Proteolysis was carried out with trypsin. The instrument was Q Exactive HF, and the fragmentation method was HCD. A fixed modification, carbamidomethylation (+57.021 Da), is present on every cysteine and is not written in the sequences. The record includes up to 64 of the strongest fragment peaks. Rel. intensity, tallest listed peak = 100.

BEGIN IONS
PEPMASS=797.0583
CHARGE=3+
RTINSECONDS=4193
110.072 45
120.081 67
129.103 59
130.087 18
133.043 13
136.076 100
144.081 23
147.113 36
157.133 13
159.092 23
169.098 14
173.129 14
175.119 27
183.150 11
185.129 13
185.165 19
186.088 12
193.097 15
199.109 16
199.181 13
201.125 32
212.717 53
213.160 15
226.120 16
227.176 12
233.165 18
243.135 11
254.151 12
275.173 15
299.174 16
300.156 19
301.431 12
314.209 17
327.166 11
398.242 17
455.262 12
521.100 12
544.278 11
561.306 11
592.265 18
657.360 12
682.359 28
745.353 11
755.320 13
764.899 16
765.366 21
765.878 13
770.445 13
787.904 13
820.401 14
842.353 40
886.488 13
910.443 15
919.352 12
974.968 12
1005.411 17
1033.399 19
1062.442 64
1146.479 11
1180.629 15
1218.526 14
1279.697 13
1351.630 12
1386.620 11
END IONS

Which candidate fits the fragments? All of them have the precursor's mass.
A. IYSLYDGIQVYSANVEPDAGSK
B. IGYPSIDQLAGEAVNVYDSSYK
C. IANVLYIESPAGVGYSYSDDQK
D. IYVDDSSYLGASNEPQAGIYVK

The answer is IANVLYIESPAGVGYSYSDDQK, option C.

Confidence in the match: high
Assigned peaks:
147.113 → y1 +K
275.173 → y2 +Q
592.265 → y5 +SDD
755.320 → y6 +Y
842.353 → y7 +S
1005.411 → y8 +Y
1062.442 → y9 +G
1218.526 → y11 +GV
1386.620 → y13 +PA
185.129 → b2 +IA
299.174 → b3 +N
398.242 → b4 +V
129.103 → y1-H2O
130.087 → y1-NH3
657.360 → b6-NH3
770.445 → b7-NH3
157.133 → a2
226.120 → internal PAG
136.076 → immonium Y